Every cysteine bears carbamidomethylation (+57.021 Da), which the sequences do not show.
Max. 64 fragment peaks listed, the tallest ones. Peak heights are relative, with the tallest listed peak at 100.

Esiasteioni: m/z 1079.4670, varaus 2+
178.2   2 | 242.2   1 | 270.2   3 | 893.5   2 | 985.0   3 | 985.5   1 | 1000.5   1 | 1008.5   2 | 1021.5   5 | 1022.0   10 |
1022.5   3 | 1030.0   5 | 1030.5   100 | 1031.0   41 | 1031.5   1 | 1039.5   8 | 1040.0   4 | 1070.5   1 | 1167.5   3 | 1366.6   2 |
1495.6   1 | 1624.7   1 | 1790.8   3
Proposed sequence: unknown

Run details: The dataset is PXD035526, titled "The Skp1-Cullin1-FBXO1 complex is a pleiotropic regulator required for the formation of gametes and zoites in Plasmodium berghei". The origin of the sample is Plasmodium berghei anka. Fragment masses are of low resolution, good to about 0.5 m/z.